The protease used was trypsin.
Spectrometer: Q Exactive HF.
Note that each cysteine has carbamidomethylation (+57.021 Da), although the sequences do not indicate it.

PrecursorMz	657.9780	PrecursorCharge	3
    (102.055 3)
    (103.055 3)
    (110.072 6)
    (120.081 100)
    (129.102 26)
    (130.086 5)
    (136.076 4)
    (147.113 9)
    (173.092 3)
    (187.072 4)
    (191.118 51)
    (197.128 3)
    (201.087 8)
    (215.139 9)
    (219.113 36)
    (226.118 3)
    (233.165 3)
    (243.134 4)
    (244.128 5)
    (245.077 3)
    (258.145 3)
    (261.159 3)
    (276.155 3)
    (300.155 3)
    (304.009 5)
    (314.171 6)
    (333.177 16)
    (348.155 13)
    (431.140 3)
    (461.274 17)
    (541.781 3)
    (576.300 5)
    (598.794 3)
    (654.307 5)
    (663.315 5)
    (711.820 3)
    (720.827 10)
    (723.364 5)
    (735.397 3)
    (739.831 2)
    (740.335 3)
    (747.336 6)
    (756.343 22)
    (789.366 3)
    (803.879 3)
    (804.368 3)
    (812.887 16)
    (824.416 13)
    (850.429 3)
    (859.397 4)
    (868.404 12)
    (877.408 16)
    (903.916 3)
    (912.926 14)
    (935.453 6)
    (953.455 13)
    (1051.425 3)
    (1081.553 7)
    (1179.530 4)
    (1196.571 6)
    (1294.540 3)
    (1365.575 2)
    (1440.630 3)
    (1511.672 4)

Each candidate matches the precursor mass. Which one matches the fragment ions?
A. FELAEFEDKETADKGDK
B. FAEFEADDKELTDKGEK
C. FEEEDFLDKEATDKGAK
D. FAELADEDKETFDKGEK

Option D: FAELADEDKETFDKGEK. The b and y ions that match come to 4 for A, 12 for B, 2 for C and 18 for D.

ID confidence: very strong, 99%
Marked peaks: 147.113 y1 | 276.155 y2 | 333.177 y3 | 461.274 y4 | 576.300 y5 | 723.364 y6 | 824.416 y7 | 953.455 y8 | 1081.553 y9 | 1196.571 y10 | 598.794 y10²⁺ | 663.315 y11²⁺ | 720.827 y12²⁺ | 812.887 y14²⁺ | 877.408 y15²⁺ | 912.926 y16²⁺ | 219.113 b2 | 348.155 b3 | 129.102 y1-H2O | 130.086 y1-NH3 | 258.145 y2-H2O | 935.453 y8-H2O | 654.307 y11-H2O²⁺ | 711.820 y12-H2O²⁺ | 803.879 y14-H2O²⁺ | 804.368 y14-NH3²⁺ | 868.404 y15-H2O²⁺ | 903.916 y16-H2O²⁺ | 191.118 a2 | 173.092 int. AE-CO | 187.072 int. AD | 201.087 int. AE | 215.139 int. EL-CO | 243.134 int. EL | 244.128 int. DK | 245.077 int. DE | 300.155 int. LAD | 314.171 int. AEL | 431.140 int. ADED | 102.055 imm E | 120.081 imm F